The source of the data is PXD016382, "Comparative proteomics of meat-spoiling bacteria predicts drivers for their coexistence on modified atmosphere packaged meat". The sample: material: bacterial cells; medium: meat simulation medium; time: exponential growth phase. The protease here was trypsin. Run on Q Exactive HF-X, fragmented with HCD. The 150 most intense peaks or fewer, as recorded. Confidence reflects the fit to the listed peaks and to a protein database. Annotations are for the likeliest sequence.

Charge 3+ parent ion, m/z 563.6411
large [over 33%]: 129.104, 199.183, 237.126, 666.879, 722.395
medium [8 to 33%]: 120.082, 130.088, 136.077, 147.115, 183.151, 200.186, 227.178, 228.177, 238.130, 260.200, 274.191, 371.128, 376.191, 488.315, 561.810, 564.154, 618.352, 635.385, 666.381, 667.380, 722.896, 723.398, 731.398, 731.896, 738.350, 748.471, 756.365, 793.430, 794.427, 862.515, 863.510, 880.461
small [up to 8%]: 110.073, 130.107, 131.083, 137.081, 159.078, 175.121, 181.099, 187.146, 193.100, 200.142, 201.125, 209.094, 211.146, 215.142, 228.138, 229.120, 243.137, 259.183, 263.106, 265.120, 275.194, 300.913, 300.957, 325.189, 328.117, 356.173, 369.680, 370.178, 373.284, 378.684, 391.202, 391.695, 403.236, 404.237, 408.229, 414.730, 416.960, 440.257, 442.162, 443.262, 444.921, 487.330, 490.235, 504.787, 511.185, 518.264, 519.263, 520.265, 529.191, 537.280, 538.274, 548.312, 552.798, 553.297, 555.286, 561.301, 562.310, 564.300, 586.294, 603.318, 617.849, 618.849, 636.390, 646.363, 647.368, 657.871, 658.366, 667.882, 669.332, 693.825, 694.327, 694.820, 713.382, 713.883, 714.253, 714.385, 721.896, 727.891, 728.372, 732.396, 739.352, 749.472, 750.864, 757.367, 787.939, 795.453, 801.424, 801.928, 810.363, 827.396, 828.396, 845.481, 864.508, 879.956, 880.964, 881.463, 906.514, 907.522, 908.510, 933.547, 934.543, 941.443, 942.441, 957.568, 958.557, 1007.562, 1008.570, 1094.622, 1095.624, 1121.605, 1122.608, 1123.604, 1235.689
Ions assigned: 147.115: y_1 +K, 260.200: y_2 +I, 373.284: y_3 +L, 187.146: y_3^2, 488.315: y_4 +D, 635.385: y_5 +F, 748.471: y_6 +L, 862.515: y_7 +N, 933.547: y_8 +A, 228.177: b_2 +KV, 440.257: b_4 +PN[Deamidated], 555.286: b_5 +D, 669.332: b_6 +N, 756.365: b_7 +S, 378.684: b_7^2, 827.396: b_8 +A, 941.443: b_9 +N, 129.104: y_1-18, 130.088: y_1-17, 618.352: y_5-17, 845.481: y_7-17, 211.146: b_2-17, 537.280: b_5-18, 738.350: b_7-18, 369.680: b_7-18^2, 728.372: a_7, 328.117: internal-PN[Deamidated]D, 376.191: internal-LFD, 442.162: internal-PN[Deamidated]DN, 490.235: internal-NLFD, 120.082: immonium F, 130.107: y_1-18 iso1, 370.178: b_7-18^2 iso1, 636.390: y_5 iso1, 739.352: b_7-18 iso1, 749.472: y_6 iso1, 757.367: b_7 iso1, 828.396: b_8 iso1, 863.510: y_7 iso1, 864.508: y_7 iso2, 934.543: y_8 iso1, 942.441: b_9 iso1
Proposed peptides:
#1 KVPN[Deamidated]DNSANLFDLIK	high
#2 KVPNDN[Deamidated]SANLFDLIK	very low
Intensity explained: 30%
Bond coverage: 12 of 14
Source protein: PTS system mannose-specific EIIAB component (KII88_09040, A0AB35G189)
Residues: 297-311
Protein's organism: Leuconostoc gelidum
Neutral mass: 1687.901 Da
Order not shown by the fragments: K1-V2, P3-N4